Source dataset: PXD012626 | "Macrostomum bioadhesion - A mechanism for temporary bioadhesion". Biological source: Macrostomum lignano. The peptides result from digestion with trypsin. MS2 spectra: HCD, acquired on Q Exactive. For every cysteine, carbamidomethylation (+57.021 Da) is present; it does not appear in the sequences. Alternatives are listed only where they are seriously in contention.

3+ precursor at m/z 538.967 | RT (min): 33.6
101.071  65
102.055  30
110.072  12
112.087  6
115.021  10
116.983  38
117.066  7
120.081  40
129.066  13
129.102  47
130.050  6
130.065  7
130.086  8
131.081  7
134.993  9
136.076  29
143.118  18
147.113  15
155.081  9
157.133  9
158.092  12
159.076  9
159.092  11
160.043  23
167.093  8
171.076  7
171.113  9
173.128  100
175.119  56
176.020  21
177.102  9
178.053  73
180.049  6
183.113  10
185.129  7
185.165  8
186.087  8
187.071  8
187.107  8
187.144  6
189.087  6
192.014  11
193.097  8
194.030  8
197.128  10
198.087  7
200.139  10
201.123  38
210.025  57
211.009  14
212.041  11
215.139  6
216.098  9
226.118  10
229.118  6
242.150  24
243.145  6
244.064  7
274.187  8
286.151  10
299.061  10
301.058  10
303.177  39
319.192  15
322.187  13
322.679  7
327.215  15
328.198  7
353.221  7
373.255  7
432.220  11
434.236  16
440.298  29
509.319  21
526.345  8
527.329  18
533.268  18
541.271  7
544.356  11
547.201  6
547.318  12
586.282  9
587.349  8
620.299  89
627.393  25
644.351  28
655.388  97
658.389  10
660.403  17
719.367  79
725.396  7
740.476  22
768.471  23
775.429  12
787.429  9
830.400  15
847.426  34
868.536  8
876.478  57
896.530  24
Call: RGLLSQLQVSTEQR
Reliability: 0.99
Modified residues: none
Elemental formula: C67H119N23O23
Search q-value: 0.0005
Residues the ladder does not order: R1-L3
Peak annotations:
* 175.119 = y1
* 303.177 = y2
* 432.220 = y3
* 533.268 = y4
* 620.299 = y5
* 719.367 = y6
* 847.426 = y7
* 327.215 = b3
* 440.298 = b4
* 527.329 = b5
* 655.388 = b6
* 328.198 = b6^2
* 768.471 = b7
* 896.530 = b8
* 158.092 = y1-NH3
* 286.151 = y2-NH3
* 830.400 = y7-NH3
* 509.319 = b5-H2O
* 319.192 = b6-H2O^2
* 627.393 = a6
* 740.476 = a7
* 868.536 = a8
* 101.071 = Q immonium
* 102.055 = E immonium
* 112.087 = R-NH3 immonium